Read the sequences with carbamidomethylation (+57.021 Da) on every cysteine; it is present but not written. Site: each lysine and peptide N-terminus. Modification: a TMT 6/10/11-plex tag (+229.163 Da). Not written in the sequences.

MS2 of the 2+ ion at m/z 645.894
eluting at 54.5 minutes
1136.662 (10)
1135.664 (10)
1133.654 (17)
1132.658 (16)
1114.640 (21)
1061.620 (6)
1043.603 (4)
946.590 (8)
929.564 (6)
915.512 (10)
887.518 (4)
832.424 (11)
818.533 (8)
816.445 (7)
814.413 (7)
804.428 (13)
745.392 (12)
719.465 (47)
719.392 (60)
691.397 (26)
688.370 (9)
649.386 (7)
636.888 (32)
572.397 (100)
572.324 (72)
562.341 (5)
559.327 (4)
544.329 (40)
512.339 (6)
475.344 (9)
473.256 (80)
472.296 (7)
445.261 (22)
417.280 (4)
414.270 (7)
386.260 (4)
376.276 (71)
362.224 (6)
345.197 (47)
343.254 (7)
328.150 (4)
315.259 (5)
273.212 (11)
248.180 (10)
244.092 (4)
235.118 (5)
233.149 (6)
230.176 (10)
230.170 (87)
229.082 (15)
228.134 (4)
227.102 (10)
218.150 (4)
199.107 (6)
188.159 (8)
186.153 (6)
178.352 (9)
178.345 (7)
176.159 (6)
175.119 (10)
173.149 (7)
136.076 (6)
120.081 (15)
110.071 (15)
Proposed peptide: DQVFPVK [99%]
PTMs: only the fixed ones | Elemental formula: C55[13C]8H101N11[15N]2O15 | Theoretical neutral mass: 1289.7749 Da | Share of listed intensity explained: 68% | Bonds covered: 6 of 6 | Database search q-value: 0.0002 | Protein's organism: Mus musculus | Precursor neutral mass: 1289.773 Da | Residues whose order the peaks leave open: none
Peak assignments:
572.397,y3
230.170,tag ion
473.256,b2
572.324,b3
376.276,y1
719.392,b4
345.197,b1
719.465,y4
544.329,a3
636.888,prec-H2O++
691.397,a4
445.261,a2
120.081,immonium F
915.512,b6
475.344,y2
946.590,y6
818.533,y5
816.445,b5
929.564,y6-NH3
887.518,a6
228.134,internal QV

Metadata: Organisms in this study: Homo sapiens and Mus musculus. Experimental condition: material: patient-derived xenograft tumor; clinical group: ER-positive breast cancer; fraction: 05. The peptides result from digestion with trypsin. Measured on LTQ Orbitrap (HCD).